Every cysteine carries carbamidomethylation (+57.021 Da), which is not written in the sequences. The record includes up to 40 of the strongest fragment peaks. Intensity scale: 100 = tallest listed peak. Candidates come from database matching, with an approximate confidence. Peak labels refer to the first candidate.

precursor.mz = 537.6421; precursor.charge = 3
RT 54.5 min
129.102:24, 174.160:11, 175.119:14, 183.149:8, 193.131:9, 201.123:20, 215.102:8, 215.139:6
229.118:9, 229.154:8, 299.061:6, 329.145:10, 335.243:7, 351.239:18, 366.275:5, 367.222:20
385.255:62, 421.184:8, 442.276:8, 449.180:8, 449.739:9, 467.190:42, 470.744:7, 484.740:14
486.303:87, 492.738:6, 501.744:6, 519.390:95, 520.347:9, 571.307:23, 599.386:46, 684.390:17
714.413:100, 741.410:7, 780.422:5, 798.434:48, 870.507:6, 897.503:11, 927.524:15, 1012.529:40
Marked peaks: 175.119 [y1 +R], 385.255 [y3 +PI], 193.131 [y3^2], 486.303 [y4 +T], 599.386 [y5 +I], 714.413 [y6 +D], 870.507 [y8 +GV], 927.524 [y9 +G], 571.307 [b5], 684.390 [b6 +I], 741.410 [b7 +G], 798.434 [b8 +G], 897.503 [b9 +V], 1012.529 [b10 +D], 780.422 [b8-18], 201.123 [internal-DI-28], 215.102 [internal-VD], 215.139 [internal-IT], 229.118 [internal-DI], 329.145 [internal-GGVD]
ID: KVVDEIGGVDITPIR 0.99
Modifications: none
Precursor error: +0.3 ppm
Intensity explained: 63%
Cleavages seen: 9 of 14
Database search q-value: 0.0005

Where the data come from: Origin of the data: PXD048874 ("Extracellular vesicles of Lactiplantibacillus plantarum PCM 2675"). Proteins carried in extracellular vesicles of the probiotic Lactiplantibacillus plantarum PCM 2675 were identified by shotgun proteomics. Vesicles were isolated from cells grown on MRS agar, and two biological replicates were analysed; there is no comparison group in this dataset. Experimental condition: organism: Lactiplantibacillus plantarum; strain: PCM 2675; material: extracellular vesicles; medium: MRS agar. The protease here was trypsin. For these measurements the instrument was Q Exactive HF.